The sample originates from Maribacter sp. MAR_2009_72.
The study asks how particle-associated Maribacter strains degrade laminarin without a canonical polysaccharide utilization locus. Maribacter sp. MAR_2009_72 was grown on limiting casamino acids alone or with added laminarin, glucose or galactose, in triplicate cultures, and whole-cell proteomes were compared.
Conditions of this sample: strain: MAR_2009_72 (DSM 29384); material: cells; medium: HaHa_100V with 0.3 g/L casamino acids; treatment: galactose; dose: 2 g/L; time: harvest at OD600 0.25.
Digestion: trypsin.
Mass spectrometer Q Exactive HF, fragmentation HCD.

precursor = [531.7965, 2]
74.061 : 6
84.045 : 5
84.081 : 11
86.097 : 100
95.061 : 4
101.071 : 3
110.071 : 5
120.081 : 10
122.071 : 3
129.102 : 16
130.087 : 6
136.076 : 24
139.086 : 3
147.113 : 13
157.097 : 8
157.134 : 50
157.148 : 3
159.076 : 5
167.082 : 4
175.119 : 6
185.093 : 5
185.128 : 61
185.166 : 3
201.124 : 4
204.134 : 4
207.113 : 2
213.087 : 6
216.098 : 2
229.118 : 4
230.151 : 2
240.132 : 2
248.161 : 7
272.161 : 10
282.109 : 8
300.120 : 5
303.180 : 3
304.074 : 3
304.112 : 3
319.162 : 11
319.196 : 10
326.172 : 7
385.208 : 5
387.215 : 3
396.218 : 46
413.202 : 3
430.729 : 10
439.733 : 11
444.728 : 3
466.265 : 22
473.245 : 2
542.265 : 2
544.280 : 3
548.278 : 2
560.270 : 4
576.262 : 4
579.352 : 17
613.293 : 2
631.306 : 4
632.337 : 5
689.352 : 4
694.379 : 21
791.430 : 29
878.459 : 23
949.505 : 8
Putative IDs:
- LASPDIFATK | 99%
Modifications: none
Monoisotopic mass: 1061.5757 Da
Intensity explained: 81%
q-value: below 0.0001
Precursor neutral mass: 1061.578 Da
Residues the ladder does not order: none
Annotated peaks:
74.061 : 6 "immonium T"
84.045 : 5 "?"
84.081 : 11 "immonium K-17"
86.097 : 100 "immonium L/I"
95.061 : 4 "?"
101.071 : 3 "?"
110.071 : 5 "?"
120.081 : 10 "immonium F"
122.071 : 3 "?"
129.102 : 16 "y1-18"
130.087 : 6 "y1-17"
136.076 : 24 "?"
139.086 : 3 "?"
147.113 : 13 "y1"
157.097 : 8 "int. SP-28"
157.134 : 50 "a2"
157.148 : 3 "?"
159.076 : 5 "int. AS"
167.082 : 4 "int. SP-18"
175.119 : 6 "?"
185.093 : 5 "int. SP"
185.128 : 61 "b2"
185.166 : 3 "?"
201.124 : 4 "int. DI-28"
204.134 : 4 "?"
207.113 : 2 "?"
213.087 : 6 "int. PD"
216.098 : 2 "?"
229.118 : 4 "int. DI"
230.151 : 2 "y2-18"
240.132 : 2 "?"
248.161 : 7 "y2"
272.161 : 10 "b3"
282.109 : 8 "int. SPD-18"
300.120 : 5 "int. SPD"
303.180 : 3 "?"
304.074 : 3 "?"
304.112 : 3 "?"
319.162 : 11 "?"
319.196 : 10 "y3"
326.172 : 7 "int. PDI"
385.208 : 5 "?"
387.215 : 3 "y7-18^2"
396.218 : 46 "y7^2"
413.202 : 3 "int. SPDI"
430.729 : 10 "y8-18^2"
439.733 : 11 "y8^2"
444.728 : 3 "?"
466.265 : 22 "y4"
473.245 : 2 "?"
542.265 : 2 "?"
544.280 : 3 "int. PDIFA"
548.278 : 2 "?"
560.270 : 4 "?"
576.262 : 4 "?"
579.352 : 17 "y5"
613.293 : 2 "?"
631.306 : 4 "?"
632.337 : 5 "?"
689.352 : 4 "?"
694.379 : 21 "y6"
791.430 : 29 "y7"
878.459 : 23 "y8"
949.505 : 8 "y9"